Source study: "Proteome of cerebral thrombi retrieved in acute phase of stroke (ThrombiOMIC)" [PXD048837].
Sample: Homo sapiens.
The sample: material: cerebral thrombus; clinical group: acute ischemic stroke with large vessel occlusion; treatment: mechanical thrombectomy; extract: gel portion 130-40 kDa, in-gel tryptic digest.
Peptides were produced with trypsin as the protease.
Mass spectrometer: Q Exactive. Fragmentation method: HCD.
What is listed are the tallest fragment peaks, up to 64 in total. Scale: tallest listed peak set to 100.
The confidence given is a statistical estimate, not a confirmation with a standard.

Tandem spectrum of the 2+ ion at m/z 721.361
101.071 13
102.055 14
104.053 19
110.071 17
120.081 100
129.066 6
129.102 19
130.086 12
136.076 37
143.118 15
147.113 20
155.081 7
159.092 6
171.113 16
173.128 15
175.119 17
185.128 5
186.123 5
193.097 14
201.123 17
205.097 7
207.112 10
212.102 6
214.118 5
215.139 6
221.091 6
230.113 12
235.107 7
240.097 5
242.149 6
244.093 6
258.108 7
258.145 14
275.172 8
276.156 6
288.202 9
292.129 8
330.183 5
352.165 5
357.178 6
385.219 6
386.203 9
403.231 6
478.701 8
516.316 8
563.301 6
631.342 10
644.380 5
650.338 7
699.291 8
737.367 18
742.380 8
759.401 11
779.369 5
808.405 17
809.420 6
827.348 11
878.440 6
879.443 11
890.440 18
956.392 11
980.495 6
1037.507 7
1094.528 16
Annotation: 101.07 imm Q | 104.05 imm M | 120.08 imm F | 129.10 y1-H2O | 130.09 y1-NH3 | 147.11 y1 | 173.13 a2 | 201.12 b2 | 205.10 internal-FG | 207.11 internal-SF-CO | 235.11 internal-SF | 242.15 internal-LQ | 244.09 internal-QD | 258.15 y2-NH3 | 275.17 y2 | 292.13 internal-SFG | 330.18 b3-H2O | 352.17 internal-FGF | 357.18 internal-QDL | 385.22 y3-H2O | 386.20 y3-NH3 | 403.23 y3 | 516.32 y4 | 631.34 y5 | 742.38 y6-NH3 | 759.40 y6 | 890.44 y7 | 1037.51 y8 | 1094.53 y9
Rank 1: LSFGFMQDLQQK, 99%
Modifications: none | Molecular formula: C65H100N16O19S | Bond coverage: 10 of 11 | From protein: Macrosialin (CD68, P34810) | Position in protein: 223-234 | Species: Homo sapiens | Neutral mass: 1440.707 Da | Specificity: one end was not made by the enzyme | Order taken from the database: L1-S2